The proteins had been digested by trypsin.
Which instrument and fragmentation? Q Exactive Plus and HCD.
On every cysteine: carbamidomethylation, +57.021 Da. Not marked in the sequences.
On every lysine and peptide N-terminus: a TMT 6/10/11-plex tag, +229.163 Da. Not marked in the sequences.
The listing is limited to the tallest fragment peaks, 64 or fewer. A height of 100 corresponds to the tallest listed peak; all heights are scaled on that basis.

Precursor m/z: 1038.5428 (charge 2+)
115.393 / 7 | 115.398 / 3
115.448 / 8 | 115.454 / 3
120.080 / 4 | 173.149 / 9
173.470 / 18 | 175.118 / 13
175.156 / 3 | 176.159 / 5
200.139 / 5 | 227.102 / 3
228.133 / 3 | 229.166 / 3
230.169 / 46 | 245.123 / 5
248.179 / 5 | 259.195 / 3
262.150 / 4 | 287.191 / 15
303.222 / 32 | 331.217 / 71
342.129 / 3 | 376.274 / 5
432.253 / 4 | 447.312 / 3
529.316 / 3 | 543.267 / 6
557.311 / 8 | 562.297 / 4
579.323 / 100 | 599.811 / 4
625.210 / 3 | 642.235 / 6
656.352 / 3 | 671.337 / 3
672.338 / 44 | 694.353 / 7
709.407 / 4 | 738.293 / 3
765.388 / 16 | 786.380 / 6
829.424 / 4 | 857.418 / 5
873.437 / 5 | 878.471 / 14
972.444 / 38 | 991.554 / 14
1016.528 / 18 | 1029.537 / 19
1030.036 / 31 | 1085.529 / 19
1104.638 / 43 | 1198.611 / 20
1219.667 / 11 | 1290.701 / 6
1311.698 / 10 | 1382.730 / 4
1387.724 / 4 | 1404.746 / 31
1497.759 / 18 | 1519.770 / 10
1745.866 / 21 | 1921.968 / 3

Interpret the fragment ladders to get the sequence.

Precursor m/z 1038.5428, charge 2+, neutral mass 2075.071 Da.

The y ions, taken from the C-terminus, build up from water plus a proton (19.018):
y1 175.118: +156.100 = R
y2 262.150: +87.032 = S
y4 432.253: +170.103 = a mass that would fit A + V, or G + L/I
y5 579.323: +147.070 = F
y6 694.353: +115.030 = D
y7 765.388: +71.035 = A
y8 878.471: +113.083 = L/I
y9 991.554: +113.083 = L/I
y10 1104.638: +113.084 = L/I
y11 1219.667: +115.029 = D
y12 1290.701: +71.034 = A
y13 1404.746: +114.045 = N
y14 1519.770: +115.024 = D
y16 1745.866: +226.096 = a mass that would fit E + P
The last y ion falls 330.21 short of MH+, which corresponds to T with the terminal +229.16

b ladder as read from the N-terminus, with a proton (1.007) as the base:
b1 331.217: +330.210 = T with the terminal +229.16
b3 557.311: +226.094 = a mass that would fit E + P
b4 672.338: +115.027 = D
b5 786.380: +114.042 = N
b6 857.418: +71.038 = A
b7 972.444: +115.026 = D
b8 1085.529: +113.085 = L/I
b9 1198.611: +113.082 = L/I
b10 1311.698: +113.087 = L/I
b11 1382.730: +71.032 = A
b12 1497.759: +115.029 = D

Together the steps give T[gap 226.094]DNADLLLADF[gap 170.103]SR, with each open stretch written as its mass. Each L may be isoleucine.

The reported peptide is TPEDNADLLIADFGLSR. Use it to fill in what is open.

PE weighs 226.095, for the gap of 226.094.
GL weighs 170.106, for the gap of 170.103.
Calculated mass 2075.074 Da; observed 2075.071 Da.

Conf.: 0.99
Peak assignments:
y1	175.118
y2	262.150
y4	432.253
y5	579.323
y6	694.353
y7	765.388
y8	878.471
y9	991.554
y10	1104.638
y11	1219.667
y12	1290.701
y13	1404.746
y14	1519.770
y16	1745.866
y16(2+)	873.437
b1	331.217
b3	557.311
b4	672.338
b5	786.380
b6	857.418
b7	972.444
b8	1085.529
b9	1198.611
b10	1311.698
b11	1382.730
b12	1497.759
y2-NH3	245.123
y5-NH3	562.297
y13-NH3	1387.724
a1	303.222
a3	529.316
a6	829.424
parent-H2O(2+)	1029.537
parent-NH3(2+)	1030.036
PE internal	227.102
PED internal	342.129
PEDNAD internal	642.235
imm F	120.080
whole tag	230.169